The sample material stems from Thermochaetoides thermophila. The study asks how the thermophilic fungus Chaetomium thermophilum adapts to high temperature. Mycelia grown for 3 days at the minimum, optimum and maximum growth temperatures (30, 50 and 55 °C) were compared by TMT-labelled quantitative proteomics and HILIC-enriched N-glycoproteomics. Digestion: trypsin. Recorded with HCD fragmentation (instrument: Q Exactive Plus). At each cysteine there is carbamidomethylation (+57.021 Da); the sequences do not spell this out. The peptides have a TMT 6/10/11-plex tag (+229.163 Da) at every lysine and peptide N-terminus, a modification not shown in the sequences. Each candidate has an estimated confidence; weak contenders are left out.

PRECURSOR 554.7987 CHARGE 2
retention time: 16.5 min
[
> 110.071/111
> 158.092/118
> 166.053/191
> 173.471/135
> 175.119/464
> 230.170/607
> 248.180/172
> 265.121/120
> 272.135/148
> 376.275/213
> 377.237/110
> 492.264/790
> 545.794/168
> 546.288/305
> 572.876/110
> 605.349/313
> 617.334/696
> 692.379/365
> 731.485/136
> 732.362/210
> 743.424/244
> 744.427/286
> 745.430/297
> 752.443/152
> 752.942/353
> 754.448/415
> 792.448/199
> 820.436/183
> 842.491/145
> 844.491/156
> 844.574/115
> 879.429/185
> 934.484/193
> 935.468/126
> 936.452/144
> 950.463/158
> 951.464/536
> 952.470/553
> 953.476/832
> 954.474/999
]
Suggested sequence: FDISQNR (almost certain, 99%)
Modifications: only the fixed ones; Mass error: -4.2 ppm; Measured neutral mass: 1107.583 Da; Order not shown by the fragments: none
Peak assignments: 175.12 [y1] | 617.33 [y5] | 732.36 [y6] | 377.24 [b1] | 492.26 [b2] | 605.35 [b3] | 692.38 [b4] | 820.44 [b5] | 934.48 [b6] | 158.09 [y1-NH3] | 272.14 [y2-NH3] | 792.45 [a5] | 545.79 [parent-H2O^2] | 546.29 [parent-NH3^2] | 230.17 [cleaved tag]